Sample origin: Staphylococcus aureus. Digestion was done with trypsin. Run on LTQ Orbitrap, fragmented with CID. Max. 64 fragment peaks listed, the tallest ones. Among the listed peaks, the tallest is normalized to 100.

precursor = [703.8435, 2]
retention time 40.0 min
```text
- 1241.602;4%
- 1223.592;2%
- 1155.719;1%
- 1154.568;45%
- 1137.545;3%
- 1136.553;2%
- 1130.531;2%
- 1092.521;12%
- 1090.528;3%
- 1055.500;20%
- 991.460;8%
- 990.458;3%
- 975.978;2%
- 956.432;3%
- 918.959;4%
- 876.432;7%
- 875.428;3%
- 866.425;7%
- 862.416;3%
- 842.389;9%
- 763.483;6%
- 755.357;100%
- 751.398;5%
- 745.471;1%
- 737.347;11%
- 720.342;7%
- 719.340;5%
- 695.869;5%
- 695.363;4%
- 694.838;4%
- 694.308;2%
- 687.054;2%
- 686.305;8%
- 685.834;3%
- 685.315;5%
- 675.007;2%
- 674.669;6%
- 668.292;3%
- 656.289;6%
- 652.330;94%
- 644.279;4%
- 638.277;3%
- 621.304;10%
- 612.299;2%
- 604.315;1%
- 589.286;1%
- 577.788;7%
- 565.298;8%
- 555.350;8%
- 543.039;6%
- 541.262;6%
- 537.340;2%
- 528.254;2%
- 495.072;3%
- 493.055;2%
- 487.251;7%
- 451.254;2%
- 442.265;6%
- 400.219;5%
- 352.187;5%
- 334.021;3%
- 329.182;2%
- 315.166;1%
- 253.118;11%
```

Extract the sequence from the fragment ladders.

In neutral form, the 2+ precursor at m/z 703.8435 has a mass of 1405.672 Da.

y ladder from the C-terminus, baseline water + proton = 19.018:
y2 253.118: +234.100 = tentatively A + Y, or F + S, or H + P, order unknown
y3 352.187: +99.069 = V
y4 451.254: +99.067 = V
y5 565.298: +114.044 = N
y6 652.330: +87.032 = S
y7 751.398: +99.068 = V
y8 866.425: +115.027 = D
y10 1092.521: +226.096 = tentatively E + P, order unknown
What remains between the final y ion and the whole peptide (MH+)? 314.16 = tentatively K + W, order unknown

Here is the b series, read from the N-terminus and starting from a proton (1.007):
b 315.166: +314.159 = tentatively K + W, order unknown
b 541.262: +226.096 = tentatively E + P, order unknown
b 656.289: +115.027 = D
b 755.357: +99.068 = V
b 842.389: +87.032 = S
b 956.432: +114.043 = N
b 1055.500: +99.068 = V
b 1154.568: +99.068 = V
b 1241.602: +87.034 = S
Whole peptide (MH+, less water) minus the last b ion: 147.07 = F

What the steps support is <gap 314.159><gap 226.096>DVSNVVSF; they leave the rest open.

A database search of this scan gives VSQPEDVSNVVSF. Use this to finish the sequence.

The gap of 314.159 is VSQ, calculated 314.159.
The gap of 226.096 is PE, calculated 226.095.
Whole peptide: calculated 1405.673 Da, measured 1405.672.

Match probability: 99%
Matched peaks:
  253.118 y2+
  315.166 b3+
  352.187 y3+
  400.219 internal VSNV
  451.254 y4+
  541.262 b5+
  565.298 y5+
  638.277 b6-H2O+
  652.330 y6+
  656.289 b6+
  694.838 precursor-H2O++
  737.347 b7-H2O+
  751.398 y7+
  755.357 b7+
  842.389 b8+
  866.425 y8+
  956.432 b9+
  1055.500 b10+
  1092.521 y10+
  1136.553 b11-H2O+
  1137.545 b11-NH3+
  1154.568 b11+
  1223.592 b12-H2O+
  1241.602 b12+